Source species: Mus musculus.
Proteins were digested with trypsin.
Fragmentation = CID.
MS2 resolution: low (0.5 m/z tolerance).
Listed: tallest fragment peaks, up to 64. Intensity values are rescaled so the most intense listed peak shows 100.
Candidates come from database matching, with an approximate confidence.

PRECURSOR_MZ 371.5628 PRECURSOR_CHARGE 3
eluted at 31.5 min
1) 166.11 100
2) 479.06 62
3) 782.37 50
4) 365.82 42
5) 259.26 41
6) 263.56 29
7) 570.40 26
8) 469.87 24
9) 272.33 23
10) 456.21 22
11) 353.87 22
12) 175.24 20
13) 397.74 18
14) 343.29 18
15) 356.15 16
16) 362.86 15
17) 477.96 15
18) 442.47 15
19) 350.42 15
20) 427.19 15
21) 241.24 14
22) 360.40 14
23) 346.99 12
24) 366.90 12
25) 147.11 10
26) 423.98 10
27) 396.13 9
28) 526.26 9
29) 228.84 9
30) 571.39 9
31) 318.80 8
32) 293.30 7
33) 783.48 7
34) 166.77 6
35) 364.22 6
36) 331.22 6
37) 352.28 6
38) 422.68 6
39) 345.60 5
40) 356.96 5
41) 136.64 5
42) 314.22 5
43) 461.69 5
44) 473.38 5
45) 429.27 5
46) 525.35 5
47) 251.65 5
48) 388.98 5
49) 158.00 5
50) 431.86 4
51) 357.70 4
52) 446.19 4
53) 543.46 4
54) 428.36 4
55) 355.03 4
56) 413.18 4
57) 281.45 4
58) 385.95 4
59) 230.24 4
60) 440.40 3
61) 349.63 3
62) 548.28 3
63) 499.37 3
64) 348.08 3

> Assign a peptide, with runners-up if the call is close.
1. (tmt)-ILNPDRR, 99%

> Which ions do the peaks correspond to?
y1 at 175.24, y2 at 331.22, y2++ at 166.11, y3 at 446.19, y4 at 543.46, y4++ at 272.33, y6++ at 385.95, b1 at 343.29, b2 at 456.21, b3 at 570.40, b5 at 782.37, b6++ at 469.87, y2-NH3 at 314.22, y3-NH3 at 429.27, p-H2O+++ at 365.82, b3 isotope at 571.39, b5 isotope at 783.48

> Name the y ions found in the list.
y1, y2, y3, y4 and y6.